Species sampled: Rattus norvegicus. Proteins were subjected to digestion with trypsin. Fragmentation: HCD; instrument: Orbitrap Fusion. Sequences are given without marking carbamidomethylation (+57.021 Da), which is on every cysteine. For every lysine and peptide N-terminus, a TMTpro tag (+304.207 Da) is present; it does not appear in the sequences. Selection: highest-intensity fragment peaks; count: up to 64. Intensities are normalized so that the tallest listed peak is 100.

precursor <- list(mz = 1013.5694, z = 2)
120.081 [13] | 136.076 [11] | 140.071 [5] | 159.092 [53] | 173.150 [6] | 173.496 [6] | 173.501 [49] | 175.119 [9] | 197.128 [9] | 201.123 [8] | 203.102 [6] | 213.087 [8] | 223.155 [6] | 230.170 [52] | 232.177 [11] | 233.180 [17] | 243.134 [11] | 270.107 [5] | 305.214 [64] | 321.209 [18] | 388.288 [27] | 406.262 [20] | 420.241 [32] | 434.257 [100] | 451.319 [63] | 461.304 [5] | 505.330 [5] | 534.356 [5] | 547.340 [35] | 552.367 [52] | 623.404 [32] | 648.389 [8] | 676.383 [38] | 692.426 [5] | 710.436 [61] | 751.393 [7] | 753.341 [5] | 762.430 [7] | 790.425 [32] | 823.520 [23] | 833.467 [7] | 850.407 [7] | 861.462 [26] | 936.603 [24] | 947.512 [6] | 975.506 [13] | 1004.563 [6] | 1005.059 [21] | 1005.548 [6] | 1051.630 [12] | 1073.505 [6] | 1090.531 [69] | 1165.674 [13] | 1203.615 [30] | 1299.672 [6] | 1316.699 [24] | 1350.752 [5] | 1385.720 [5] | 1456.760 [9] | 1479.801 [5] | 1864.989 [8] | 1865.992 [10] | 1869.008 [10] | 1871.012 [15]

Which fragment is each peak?
201.123: internal-LS, 243.134: internal-LE, 305.214: tag ion, 406.262: a1, 434.257: b1, 451.319: y1, 534.356: y2-H2O, 547.340: b2, 552.367: y2, 623.404: y3, 648.389: a3, 676.383: b3, 692.426: y4-H2O, 710.436: y4, 762.430: a4, 790.425: b4, 823.520: y5, 833.467: a5, 861.462: b5, 936.603: y6, 947.512: a6, 975.506: b6, 1004.563: parent-H2O(2+), 1005.059: parent-NH3(2+), 1051.630: y7, 1073.505: b7-NH3, 1090.531: b7, 1165.674: y8, 1203.615: b8, 1299.672: b9-NH3, 1316.699: b9, 1350.752: y10, 1385.720: b10-H2O, 1456.760: b11-H2O, 1479.801: y11

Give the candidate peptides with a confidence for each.
ELENANDLLSATK 0.99